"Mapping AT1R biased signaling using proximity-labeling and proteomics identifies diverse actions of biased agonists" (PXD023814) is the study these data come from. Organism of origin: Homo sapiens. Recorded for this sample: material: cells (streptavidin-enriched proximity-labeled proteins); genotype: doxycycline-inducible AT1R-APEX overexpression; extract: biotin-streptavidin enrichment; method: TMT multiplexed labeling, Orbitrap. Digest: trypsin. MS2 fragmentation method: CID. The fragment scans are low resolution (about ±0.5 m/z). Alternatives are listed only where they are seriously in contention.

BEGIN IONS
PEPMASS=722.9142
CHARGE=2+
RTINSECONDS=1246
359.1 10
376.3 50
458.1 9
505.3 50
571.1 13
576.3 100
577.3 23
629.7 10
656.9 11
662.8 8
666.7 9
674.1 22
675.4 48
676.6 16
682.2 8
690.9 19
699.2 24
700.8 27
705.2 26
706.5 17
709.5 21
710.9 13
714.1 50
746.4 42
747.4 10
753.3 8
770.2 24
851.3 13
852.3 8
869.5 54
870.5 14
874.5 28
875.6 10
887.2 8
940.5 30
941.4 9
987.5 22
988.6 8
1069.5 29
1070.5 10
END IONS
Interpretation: TQEVLQAVAEK(+229.16)
Reliability: 0.99
Runners-up: -
Formula: C60[13C]4H110N15[15N]O21
Calculated monoisotopic mass: 1443.8136 Da
Bonds covered: 8 of 10
From protein: A-kinase anchor protein 12 (AKAP12, Q02952)
Residues: 1039-1049
Measured neutral mass: 1443.814 Da
Peak identities: {"y1 +K(+229.16)": 376.3, "y2 +E": 505.3, "y3 +A": 576.3, "y4 +V": 675.4, "y5 +A": 746.4, "y6 +Q": 874.5, "y7 +L": 987.5, "b3 +TQE": 359.1, "b4 +V": 458.1, "b5 +L": 571.1, "b6 +Q": 699.2, "b7 +A": 770.2, "b8 +V": 869.5, "b9 +A": 940.5, "b10 +E": 1069.5, "b6-NH3": 682.2, "b7-NH3": 753.3, "b8-H2O": 851.3, "prec-H2O(2+)": 714.1, "y3 iso1": 577.3, "y5 iso1": 747.4, "b8-H2O iso1": 852.3, "b8 iso1": 870.5, "y6 iso1": 875.6, "b9 iso1": 941.4, "y7 iso1": 988.6, "b10 iso1": 1070.5}